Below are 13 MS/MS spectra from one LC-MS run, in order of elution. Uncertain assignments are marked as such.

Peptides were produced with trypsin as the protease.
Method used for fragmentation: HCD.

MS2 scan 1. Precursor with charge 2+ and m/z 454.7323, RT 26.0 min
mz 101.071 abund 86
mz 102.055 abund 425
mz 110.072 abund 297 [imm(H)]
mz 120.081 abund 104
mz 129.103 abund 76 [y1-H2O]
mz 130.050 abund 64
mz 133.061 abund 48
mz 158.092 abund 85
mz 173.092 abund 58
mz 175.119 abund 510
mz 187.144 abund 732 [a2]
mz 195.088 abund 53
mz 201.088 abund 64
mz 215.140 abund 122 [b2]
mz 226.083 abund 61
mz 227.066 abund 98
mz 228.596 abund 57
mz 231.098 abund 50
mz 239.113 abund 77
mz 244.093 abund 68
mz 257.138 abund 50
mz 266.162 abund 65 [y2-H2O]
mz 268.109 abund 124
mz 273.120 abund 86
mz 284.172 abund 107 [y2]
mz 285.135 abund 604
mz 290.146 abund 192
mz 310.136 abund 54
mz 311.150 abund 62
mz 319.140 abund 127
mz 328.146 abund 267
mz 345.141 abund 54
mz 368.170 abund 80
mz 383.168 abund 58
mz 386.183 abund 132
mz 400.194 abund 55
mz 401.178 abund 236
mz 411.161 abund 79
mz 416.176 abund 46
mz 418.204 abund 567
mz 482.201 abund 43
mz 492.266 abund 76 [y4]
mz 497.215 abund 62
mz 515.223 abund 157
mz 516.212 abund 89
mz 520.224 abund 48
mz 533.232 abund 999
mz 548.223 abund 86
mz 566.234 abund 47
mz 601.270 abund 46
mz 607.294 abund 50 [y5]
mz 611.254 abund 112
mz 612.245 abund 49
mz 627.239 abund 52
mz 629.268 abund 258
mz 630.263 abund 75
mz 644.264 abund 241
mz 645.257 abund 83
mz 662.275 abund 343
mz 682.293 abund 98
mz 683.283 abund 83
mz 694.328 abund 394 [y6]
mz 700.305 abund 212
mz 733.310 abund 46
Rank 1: TLSDAHHK [70%]

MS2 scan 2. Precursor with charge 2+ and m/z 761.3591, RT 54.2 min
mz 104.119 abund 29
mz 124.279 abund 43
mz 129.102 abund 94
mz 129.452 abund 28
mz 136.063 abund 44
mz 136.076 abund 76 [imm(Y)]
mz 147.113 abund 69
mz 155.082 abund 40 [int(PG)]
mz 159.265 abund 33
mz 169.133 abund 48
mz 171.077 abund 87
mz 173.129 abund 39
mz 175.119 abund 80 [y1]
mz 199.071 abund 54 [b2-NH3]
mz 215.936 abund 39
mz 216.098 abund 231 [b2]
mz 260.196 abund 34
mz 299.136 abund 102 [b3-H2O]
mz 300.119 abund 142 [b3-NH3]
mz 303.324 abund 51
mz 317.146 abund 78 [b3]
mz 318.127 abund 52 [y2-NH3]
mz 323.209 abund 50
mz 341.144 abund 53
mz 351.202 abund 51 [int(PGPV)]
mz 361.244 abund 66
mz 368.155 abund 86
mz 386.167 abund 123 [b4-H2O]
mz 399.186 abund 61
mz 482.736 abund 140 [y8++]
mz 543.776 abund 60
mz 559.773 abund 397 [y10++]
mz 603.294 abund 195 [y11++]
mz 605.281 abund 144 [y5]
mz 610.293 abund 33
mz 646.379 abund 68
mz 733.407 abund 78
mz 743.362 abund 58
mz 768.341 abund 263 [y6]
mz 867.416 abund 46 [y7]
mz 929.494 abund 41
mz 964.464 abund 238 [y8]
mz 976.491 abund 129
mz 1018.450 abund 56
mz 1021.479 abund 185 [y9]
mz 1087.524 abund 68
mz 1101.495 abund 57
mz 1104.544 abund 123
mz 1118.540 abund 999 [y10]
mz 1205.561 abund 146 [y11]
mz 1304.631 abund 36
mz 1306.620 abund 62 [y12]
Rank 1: TNTSPGPVYGNVC[Carbamidomethyl]R [99%]

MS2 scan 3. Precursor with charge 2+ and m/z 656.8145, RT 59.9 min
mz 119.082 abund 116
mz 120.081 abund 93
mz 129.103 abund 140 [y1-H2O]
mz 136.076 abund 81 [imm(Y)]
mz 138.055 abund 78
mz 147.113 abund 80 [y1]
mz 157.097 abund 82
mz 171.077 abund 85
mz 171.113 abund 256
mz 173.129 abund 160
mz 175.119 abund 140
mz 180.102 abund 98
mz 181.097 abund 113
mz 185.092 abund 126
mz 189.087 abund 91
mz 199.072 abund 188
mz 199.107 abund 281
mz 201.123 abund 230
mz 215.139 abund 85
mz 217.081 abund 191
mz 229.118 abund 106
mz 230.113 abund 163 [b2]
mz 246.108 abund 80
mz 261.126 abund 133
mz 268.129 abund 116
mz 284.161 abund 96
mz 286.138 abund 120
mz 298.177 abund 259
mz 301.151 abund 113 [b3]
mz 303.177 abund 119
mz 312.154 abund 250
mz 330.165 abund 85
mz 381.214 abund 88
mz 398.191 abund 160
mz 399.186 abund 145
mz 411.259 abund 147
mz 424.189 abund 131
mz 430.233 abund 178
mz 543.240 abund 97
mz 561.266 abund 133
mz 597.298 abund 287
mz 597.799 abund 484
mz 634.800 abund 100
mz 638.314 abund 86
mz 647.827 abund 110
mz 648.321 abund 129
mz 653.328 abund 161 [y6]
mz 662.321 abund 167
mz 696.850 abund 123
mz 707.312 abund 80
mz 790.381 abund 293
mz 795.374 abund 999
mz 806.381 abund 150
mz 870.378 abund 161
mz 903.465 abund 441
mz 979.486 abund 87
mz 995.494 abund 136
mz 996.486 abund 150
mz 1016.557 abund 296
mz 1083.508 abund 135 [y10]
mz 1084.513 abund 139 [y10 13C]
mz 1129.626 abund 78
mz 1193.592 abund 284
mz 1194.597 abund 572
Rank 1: TQAMIDYATNGK [45%]

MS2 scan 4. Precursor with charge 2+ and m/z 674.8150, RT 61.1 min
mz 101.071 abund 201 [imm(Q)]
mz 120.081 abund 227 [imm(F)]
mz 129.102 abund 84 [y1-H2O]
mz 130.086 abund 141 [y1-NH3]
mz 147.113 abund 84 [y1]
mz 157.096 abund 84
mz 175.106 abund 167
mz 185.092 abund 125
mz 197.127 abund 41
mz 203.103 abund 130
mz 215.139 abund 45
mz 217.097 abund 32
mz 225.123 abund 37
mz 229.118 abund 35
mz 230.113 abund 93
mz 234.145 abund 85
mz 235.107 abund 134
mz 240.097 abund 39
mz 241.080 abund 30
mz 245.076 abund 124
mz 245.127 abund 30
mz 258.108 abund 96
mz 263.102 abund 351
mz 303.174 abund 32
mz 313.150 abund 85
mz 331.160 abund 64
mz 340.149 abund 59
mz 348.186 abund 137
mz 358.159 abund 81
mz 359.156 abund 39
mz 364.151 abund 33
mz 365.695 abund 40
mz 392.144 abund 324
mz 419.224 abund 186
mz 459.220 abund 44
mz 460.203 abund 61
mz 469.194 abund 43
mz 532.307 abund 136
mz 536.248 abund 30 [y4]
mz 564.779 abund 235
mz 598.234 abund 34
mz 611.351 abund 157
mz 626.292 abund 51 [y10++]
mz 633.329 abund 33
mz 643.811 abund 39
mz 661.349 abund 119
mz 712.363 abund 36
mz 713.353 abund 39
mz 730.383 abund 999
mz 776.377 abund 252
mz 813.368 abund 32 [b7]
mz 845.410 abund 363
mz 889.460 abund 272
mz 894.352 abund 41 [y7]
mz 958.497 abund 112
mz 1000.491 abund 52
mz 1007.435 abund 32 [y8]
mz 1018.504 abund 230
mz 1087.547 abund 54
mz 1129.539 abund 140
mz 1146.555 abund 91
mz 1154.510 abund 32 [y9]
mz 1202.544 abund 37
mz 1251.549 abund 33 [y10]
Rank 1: PPFLNEDC[Carbamidomethyl]QTK [85%]
Specificity: one end was not made by the enzyme

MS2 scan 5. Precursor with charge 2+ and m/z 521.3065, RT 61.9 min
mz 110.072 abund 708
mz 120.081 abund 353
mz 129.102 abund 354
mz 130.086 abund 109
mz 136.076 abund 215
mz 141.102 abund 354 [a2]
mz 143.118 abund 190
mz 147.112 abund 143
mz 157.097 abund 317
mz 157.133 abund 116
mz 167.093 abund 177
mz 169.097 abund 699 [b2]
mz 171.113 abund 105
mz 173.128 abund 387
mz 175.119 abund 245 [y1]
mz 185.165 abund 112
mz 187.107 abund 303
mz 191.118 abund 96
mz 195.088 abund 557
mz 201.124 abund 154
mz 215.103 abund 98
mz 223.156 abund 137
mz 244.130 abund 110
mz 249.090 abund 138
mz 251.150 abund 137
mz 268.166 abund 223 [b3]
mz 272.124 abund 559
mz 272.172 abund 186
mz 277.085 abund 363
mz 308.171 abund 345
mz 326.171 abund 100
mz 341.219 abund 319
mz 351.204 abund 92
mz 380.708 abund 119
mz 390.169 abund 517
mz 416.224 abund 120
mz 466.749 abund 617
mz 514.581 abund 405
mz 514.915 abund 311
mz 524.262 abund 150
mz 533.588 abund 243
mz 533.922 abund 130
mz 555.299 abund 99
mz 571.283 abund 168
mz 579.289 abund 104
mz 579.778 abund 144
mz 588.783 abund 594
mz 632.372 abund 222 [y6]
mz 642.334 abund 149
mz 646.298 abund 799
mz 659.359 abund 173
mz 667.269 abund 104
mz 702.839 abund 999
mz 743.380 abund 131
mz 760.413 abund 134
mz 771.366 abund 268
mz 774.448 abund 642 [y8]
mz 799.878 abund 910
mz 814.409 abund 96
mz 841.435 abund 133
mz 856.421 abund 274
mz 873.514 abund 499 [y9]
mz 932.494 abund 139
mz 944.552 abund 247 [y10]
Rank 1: PAVAASVSALR [99%]

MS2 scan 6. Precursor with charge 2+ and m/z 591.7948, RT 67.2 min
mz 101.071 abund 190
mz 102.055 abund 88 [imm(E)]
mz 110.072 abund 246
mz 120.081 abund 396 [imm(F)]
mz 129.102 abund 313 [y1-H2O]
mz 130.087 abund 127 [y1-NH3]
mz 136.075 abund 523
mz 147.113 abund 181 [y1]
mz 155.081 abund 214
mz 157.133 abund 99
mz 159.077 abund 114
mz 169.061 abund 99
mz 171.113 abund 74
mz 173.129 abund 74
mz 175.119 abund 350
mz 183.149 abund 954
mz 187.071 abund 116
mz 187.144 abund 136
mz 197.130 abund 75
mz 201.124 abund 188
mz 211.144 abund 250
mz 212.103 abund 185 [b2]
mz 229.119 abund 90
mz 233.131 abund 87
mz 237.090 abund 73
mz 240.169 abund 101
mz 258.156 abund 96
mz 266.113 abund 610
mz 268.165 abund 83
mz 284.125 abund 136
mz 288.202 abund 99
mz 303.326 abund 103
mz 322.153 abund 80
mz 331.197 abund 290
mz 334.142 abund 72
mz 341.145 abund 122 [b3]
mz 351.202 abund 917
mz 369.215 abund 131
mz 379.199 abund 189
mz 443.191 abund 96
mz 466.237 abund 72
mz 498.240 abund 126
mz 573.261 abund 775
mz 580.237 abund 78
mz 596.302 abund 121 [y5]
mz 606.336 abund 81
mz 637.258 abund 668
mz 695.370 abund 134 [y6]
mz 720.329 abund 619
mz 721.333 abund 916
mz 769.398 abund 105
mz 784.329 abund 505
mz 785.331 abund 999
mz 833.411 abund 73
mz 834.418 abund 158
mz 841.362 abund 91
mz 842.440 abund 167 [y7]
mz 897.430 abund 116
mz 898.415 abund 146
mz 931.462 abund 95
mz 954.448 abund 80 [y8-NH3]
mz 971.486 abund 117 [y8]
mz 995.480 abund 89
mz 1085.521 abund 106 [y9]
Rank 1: PNEFVSTNFK [90%]

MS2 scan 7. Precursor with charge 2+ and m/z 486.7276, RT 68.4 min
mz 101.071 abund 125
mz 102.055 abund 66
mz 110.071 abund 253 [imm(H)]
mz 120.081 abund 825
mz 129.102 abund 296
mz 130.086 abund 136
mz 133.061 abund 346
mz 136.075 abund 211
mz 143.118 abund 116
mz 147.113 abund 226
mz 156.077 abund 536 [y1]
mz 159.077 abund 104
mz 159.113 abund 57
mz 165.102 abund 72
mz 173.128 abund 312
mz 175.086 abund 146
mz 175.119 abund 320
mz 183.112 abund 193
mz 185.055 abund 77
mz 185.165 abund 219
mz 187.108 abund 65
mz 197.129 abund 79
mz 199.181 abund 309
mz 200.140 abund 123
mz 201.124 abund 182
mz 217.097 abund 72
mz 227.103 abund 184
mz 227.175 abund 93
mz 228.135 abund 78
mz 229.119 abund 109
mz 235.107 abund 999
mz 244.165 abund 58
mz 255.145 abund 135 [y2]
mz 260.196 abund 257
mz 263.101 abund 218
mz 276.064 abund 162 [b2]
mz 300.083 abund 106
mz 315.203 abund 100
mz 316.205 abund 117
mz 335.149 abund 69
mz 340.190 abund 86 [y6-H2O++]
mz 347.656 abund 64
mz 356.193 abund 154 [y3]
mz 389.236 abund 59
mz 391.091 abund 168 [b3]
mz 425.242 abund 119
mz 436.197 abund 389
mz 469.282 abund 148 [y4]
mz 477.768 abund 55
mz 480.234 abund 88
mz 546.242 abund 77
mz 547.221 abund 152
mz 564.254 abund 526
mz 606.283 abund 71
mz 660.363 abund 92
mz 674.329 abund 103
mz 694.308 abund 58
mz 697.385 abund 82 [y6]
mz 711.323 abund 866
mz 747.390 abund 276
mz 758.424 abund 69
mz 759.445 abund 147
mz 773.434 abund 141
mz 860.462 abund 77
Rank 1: DC[Carbamidomethyl]DIITVH [90%]
Specificity: one end was not made by the enzyme

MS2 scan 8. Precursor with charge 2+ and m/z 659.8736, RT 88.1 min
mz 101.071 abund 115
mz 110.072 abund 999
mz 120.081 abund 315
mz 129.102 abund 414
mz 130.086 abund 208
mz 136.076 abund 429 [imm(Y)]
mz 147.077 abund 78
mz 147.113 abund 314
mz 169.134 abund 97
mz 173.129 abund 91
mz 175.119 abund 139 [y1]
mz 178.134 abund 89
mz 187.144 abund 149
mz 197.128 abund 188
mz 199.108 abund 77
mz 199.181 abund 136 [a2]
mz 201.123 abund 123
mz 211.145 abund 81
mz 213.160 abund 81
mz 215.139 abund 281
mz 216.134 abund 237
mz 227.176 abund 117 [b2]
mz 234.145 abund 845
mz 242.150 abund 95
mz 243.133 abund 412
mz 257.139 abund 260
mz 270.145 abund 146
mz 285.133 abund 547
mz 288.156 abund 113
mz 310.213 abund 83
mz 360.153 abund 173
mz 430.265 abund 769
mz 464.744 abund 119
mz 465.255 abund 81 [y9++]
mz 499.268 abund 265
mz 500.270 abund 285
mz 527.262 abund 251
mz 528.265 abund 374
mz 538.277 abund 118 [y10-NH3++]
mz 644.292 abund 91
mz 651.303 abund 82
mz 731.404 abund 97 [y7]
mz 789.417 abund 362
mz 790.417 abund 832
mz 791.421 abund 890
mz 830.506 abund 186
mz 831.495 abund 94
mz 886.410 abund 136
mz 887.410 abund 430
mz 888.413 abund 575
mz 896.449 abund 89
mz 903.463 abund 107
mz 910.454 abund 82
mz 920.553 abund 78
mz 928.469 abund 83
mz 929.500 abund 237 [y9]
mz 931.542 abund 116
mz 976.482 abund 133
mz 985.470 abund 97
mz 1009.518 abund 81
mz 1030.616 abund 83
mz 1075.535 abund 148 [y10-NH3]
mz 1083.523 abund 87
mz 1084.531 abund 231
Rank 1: ILYPTGVASELR [50%] or VPLLSSYANNLK [10%]
The evidence is split between these peptides.

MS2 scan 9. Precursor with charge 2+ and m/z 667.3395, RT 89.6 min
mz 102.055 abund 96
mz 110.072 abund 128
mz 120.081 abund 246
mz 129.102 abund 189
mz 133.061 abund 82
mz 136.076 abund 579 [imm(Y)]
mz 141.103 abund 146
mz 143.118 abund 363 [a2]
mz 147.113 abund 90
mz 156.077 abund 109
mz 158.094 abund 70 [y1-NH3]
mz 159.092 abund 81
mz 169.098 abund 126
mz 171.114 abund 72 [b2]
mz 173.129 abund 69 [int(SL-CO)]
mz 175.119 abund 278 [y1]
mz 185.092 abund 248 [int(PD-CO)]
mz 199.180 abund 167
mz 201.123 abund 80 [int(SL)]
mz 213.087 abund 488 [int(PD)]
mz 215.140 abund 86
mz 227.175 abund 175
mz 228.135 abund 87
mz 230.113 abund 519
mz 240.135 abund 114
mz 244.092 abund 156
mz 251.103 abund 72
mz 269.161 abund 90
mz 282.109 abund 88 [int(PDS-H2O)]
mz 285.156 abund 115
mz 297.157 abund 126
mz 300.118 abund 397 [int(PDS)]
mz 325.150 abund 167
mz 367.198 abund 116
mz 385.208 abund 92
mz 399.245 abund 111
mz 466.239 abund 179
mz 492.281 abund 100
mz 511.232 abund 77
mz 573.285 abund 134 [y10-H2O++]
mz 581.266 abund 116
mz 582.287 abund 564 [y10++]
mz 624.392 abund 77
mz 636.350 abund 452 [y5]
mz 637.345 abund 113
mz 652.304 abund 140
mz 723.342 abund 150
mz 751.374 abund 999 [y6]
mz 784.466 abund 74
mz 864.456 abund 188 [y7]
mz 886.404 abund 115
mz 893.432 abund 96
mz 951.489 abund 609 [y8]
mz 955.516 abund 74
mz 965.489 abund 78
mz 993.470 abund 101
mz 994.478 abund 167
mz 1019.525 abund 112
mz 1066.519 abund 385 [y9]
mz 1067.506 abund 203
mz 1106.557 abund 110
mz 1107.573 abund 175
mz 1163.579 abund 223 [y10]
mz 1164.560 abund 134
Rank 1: GIPDSLN[Deamidated]GQYLR [99%]

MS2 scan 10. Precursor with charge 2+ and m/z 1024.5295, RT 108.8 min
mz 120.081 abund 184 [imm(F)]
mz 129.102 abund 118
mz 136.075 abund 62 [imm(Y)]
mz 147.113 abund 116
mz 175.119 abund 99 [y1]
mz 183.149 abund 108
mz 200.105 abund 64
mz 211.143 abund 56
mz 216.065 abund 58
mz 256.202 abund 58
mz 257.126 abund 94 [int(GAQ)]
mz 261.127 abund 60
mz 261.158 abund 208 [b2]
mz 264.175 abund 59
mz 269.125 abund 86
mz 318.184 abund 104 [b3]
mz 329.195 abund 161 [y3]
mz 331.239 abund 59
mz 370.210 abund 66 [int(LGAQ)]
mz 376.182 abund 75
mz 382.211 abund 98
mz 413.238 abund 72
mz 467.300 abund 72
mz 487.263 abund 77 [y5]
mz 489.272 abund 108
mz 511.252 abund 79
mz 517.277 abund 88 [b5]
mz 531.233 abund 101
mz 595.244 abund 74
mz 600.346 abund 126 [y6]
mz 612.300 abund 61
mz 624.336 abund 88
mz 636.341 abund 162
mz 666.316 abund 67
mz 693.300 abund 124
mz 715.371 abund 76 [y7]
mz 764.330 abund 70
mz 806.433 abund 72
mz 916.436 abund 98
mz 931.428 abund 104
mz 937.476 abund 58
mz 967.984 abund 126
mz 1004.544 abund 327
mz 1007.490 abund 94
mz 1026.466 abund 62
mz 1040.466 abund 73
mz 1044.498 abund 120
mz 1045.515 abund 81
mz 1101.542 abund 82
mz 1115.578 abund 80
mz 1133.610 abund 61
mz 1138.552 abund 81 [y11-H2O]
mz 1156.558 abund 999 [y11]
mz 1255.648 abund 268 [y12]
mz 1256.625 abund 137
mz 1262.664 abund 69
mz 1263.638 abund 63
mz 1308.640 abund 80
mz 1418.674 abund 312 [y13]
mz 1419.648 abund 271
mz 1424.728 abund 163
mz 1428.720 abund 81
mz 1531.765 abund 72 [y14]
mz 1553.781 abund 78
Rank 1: FLGAQLYVPTQDDIGTPGR [99%]
Specificity: one end was not made by the enzyme

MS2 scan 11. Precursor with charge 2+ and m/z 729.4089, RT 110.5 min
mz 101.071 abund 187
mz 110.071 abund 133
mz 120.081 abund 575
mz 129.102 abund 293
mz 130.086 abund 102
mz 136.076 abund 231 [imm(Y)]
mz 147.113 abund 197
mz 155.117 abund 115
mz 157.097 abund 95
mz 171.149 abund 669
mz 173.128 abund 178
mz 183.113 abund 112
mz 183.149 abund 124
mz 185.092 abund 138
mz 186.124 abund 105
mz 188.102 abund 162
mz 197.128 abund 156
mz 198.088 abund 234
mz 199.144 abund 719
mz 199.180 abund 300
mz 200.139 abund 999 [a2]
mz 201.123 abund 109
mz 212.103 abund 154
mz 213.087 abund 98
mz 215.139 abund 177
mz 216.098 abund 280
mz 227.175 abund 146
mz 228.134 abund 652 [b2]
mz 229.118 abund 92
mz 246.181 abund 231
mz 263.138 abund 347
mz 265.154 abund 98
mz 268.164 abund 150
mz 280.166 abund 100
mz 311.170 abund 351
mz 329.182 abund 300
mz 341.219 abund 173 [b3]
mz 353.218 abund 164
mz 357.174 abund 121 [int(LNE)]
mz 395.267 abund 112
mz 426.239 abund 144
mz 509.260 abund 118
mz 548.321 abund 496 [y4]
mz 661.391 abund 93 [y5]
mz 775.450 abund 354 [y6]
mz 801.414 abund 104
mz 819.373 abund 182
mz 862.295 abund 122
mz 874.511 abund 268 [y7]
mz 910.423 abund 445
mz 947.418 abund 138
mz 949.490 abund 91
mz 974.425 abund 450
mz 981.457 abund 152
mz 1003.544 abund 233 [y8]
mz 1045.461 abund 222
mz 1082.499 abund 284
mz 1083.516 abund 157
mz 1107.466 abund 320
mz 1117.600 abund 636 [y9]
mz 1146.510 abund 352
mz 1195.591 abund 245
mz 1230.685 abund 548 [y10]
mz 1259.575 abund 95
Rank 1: NILNEVNLPLYR [99%]
Specificity: one end was not made by the enzyme

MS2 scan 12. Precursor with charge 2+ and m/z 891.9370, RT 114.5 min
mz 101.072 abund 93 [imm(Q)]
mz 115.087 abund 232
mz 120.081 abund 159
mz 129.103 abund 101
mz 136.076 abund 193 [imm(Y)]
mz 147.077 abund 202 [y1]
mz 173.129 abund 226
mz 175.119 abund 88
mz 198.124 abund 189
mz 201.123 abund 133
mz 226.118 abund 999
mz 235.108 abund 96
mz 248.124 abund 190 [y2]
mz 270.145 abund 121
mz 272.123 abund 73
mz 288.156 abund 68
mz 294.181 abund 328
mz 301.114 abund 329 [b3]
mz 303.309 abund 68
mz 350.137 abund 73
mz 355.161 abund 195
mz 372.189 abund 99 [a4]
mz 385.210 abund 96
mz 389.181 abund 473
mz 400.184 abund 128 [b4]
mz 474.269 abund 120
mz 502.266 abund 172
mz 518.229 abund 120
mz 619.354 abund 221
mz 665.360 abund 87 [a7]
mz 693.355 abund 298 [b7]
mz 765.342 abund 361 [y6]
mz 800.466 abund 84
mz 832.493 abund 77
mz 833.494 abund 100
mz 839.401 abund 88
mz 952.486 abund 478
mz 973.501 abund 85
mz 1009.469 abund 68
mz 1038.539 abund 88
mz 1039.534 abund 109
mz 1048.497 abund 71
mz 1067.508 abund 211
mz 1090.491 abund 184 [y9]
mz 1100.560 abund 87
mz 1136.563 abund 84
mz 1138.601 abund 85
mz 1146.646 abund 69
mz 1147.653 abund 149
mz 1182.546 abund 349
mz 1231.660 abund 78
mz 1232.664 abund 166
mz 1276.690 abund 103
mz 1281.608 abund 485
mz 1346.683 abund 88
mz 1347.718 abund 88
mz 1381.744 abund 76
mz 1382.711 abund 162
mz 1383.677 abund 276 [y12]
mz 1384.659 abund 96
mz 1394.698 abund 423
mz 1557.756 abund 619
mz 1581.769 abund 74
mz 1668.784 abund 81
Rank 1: N[Deamidated]GQVPPVPEVPQEYTQ [60%] or NGQ[Deamidated]VPPVPEVPQEYTQ [5%]
The fragments leave the site open.

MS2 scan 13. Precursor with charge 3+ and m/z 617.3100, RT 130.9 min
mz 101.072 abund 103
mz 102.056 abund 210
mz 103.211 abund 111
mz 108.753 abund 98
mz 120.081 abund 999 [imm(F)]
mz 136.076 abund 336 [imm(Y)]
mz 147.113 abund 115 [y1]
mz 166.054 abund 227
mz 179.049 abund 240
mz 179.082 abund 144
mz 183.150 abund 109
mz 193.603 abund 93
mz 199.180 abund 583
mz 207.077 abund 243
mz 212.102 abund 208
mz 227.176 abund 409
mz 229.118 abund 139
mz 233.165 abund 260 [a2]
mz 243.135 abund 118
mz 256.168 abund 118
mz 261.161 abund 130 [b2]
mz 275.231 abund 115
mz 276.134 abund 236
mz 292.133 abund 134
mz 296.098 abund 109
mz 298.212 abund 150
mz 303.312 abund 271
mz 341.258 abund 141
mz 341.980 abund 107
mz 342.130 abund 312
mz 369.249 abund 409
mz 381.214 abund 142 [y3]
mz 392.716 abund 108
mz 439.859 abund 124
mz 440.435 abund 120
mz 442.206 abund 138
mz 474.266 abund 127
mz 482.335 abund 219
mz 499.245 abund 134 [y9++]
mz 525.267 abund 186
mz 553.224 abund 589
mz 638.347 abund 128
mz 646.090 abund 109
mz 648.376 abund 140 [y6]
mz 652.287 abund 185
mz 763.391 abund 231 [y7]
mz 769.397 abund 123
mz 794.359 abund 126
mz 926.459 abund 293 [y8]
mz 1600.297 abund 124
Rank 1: FIFFSNPAYDGPLFSK [90%]